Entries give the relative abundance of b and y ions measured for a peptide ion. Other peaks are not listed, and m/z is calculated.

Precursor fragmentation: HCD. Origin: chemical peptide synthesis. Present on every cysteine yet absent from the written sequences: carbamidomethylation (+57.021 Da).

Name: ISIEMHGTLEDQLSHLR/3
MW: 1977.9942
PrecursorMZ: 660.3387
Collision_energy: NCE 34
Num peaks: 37
175.1190 45 y1
201.1234 54 b2
213.1346 6 y3²⁺
256.6506 10 y4²⁺
288.2030 18 y2
313.1927 5 y5²⁺
314.2074 2 b3
377.2219 4 y6²⁺
425.2619 23 y3
434.7354 5 y7²⁺
443.2500 7 b4
499.2567 5 y8²⁺
512.2939 100 y4
555.7988 3 y9²⁺
556.2762 2 b10²⁺
613.7897 4 b11²⁺
625.3780 56 y5
634.8333 12 y11²⁺
703.3628 68 y12²⁺
711.3494 7 b6
753.4366 41 y6
768.3709 4 b7
768.8830 19 y13²⁺
833.4043 29 y14²⁺
868.4636 41 y7
869.4186 11 b8
889.9464 27 y15²⁺
933.4623 48 y16²⁺
982.5026 7 b9
997.5061 38 y8
1110.5902 22 y9
1211.6378 21 y10
1226.5721 14 b11
1268.6593 82 y11
1354.6307 10 b12
1405.7183 15 y12
1536.7588 4 y13

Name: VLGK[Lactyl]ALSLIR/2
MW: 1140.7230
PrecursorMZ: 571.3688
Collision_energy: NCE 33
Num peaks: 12
175.1190 17 y1
213.1598 16 b2
288.2030 6 y2
371.2289 9 b7²⁺
401.2871 4 y3
436.7818 3 y7²⁺
488.3191 17 y4
601.4032 23 y5
672.4403 58 y6
872.5564 10 y7
929.5778 100 y8
1042.6619 10 y9

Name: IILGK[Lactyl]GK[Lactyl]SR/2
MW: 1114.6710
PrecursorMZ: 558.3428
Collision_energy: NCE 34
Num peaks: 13
175.1190 11 y1
227.1754 34 b2
262.1510 3 y2
340.2595 2 b3
360.2060 6 y5²⁺
388.7167 3 y6²⁺
445.2587 8 y7²⁺
462.2671 2 y3
519.2885 30 y4
719.4046 11 y5
776.4261 72 y6
889.5101 100 y7
1002.5942 9 y8

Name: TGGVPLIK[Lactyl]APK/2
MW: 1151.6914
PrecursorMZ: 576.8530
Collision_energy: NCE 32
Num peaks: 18
147.1128 19 y1
159.0764 19 b2
216.0979 92 b3
244.1656 13 y2
315.1663 18 b4
315.2027 8 y3
371.2471 1 y6²⁺
419.7735 45 y7²⁺
515.3188 11 y4
525.3031 1 b6
526.3292 3 y10²⁺
628.4028 9 y5
638.3872 1 b7
741.4869 4 y6
838.5397 100 y7
937.6081 1 y8
994.6295 3 y9
1051.6510 1 y10

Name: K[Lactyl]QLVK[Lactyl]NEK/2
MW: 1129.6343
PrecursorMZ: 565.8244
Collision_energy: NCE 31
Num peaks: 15
147.1128 49 y1
276.1554 12 y2
329.1819 36 b2
371.2289 1 b5²⁺
390.1983 29 y3
401.7371 40 y6²⁺
428.2504 1 b6²⁺
442.2660 38 b3
541.3344 8 b4
590.3144 27 y4
689.3828 28 y5
802.4669 100 y6
855.4935 6 b6
930.5255 18 y7
984.5360 4 b7

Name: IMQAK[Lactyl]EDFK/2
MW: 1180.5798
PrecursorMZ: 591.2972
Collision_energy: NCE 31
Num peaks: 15
147.1128 100 y1
245.1318 30 b2
294.1812 40 y2
369.6871 5 y5²⁺
373.1904 17 b3
409.2082 19 y3
444.2275 15 b4
469.2349 1 y7²⁺
534.7551 1 y8²⁺
538.2507 13 y4
738.3668 23 y5
809.4039 64 y6
888.4131 1 b7
937.4625 32 y7
1068.5031 27 y8

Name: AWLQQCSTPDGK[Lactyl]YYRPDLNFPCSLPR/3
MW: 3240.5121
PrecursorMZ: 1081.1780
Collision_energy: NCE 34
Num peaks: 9
175.1190 35 y1
258.1237 100 b2
272.1717 14 y2
371.2078 17 b3
499.2664 5 b4
1228.0892 6 y20²⁺
1257.0813 59 b20²⁺
1429.1390 25 b23²⁺
1485.6812 20 b24²⁺

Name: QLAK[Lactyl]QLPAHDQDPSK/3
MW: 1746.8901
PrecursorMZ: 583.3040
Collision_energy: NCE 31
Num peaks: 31
147.1128 23 y1
234.1448 17 y2
242.1499 16 b2
313.1870 23 b3
331.1976 100 y3
345.1587 1 y6²⁺
413.6881 18 y7²⁺
446.2245 2 y4
449.2067 5 y8²⁺
497.7331 42 y9²⁺
513.3031 9 b4
530.3009 1 b9²⁺
554.2751 16 y10²⁺
574.2831 10 y5
587.8144 1 b10²⁺
618.3044 9 y11²⁺
641.3617 3 b5
689.3101 13 y6
709.3572 1 b12²⁺
718.3624 14 y12²⁺
753.8810 14 y13²⁺
754.4457 1 b6
801.3995 1 b14²⁺
810.4230 2 y14²⁺
826.3690 10 y7
897.4061 4 y8
922.5356 1 b8
994.4589 46 y9
1059.5946 1 b9
1107.5430 7 y10
1235.6014 2 y11

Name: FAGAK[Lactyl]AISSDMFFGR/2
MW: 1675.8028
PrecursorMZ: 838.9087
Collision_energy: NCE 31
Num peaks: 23
175.1190 46 y1
219.1128 23 b2
232.1404 8 y2
276.1343 45 b3
347.1714 22 b4
366.2080 3 b7²⁺
379.2088 7 y3
453.2400 2 b9²⁺
526.2772 9 y4
576.2737 2 b11²⁺
618.3246 6 b6
657.3177 18 y5
665.8267 8 y11²⁺
772.3447 13 y6
818.4407 6 b8
859.3767 18 y7
946.4088 100 y8
1059.4928 60 y9
1130.5299 69 y10
1298.6085 1 b12
1330.6460 22 y11
1401.6831 3 y12
1458.7046 5 y13

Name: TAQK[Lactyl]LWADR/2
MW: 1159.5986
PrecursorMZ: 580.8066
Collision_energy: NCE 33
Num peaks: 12
173.0921 71 b2
175.1190 59 y1
290.1459 11 y2
361.1830 36 y3
494.7642 4 y7²⁺
501.2667 18 b4
547.2623 100 y4
614.3508 4 b5
660.3464 97 y5
860.4625 82 y6
988.5211 60 y7
1059.5582 4 y8

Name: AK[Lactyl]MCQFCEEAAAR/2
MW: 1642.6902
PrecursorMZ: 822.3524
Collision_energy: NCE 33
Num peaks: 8
175.1190 35 y1
246.1561 13 y2
272.1605 100 b2
317.1932 7 y3
388.2303 17 y4
403.2010 25 b3
517.2729 16 y5
646.3155 15 y6

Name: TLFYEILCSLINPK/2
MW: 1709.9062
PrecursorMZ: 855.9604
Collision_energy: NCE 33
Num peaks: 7
147.1128 24 y1
215.1390 27 b2
244.1656 42 y2
831.4393 39 y7
944.5234 60 y8
1057.6074 33 y9
1186.6500 100 y10

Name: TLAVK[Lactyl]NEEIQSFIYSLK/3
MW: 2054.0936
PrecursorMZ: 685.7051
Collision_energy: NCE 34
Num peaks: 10
147.1128 43 y1
215.1390 44 b2
260.1969 100 y2
312.1918 21 y5²⁺
347.2289 45 y3
385.2445 28 b4
493.2713 11 y8²⁺
585.3607 6 b5
885.4696 11 y14²⁺
985.5353 31 y8